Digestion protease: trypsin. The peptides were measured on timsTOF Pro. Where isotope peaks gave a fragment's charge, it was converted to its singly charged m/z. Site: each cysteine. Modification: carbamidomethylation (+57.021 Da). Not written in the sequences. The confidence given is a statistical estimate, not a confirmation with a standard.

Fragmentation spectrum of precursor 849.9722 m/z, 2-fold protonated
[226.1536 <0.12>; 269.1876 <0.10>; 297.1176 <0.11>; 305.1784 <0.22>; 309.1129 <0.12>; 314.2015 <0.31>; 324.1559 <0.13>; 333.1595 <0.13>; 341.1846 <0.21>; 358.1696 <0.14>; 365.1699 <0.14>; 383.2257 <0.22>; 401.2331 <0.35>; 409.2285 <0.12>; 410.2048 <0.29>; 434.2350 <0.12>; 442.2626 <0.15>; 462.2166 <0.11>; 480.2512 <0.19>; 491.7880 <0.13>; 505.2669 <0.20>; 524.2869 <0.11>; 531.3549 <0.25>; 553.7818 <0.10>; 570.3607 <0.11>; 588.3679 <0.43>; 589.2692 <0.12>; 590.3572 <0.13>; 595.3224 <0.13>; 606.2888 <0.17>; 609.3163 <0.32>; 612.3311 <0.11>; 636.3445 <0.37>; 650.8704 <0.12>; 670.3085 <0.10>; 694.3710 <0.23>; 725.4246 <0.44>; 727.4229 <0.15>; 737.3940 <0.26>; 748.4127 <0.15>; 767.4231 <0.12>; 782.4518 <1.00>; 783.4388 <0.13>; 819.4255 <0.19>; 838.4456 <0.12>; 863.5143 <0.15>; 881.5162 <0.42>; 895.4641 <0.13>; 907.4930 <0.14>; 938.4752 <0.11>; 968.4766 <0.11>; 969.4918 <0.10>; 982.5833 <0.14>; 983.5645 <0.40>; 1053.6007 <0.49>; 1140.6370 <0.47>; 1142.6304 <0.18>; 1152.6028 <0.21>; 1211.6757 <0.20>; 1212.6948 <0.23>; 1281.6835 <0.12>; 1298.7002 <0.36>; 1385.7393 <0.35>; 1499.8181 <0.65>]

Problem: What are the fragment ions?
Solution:
b3	314.2015
b4-H2O	383.2257
b4	401.2331
y10(2+)	491.7880
y5	531.3549
y6-H2O	570.3607
y6	588.3679
y7	725.4246
y8	782.4518
y9-H2O	863.5143
y9	881.5162
y10	982.5833
y11	1053.6007
y12	1140.6370
y13	1211.6757
b14	1281.6835
y14	1298.7002
y15	1385.7393

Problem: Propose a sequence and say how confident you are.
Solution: SLLSSASATVGHGLTAVK
Certainty: 99%

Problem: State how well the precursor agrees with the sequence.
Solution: The mass error is -0.8 ppm, as the calculated m/z is 849.9729.

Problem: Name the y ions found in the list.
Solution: y5, y6, y7, y8, y9, y10, y11, y12, y13, y14 and y15.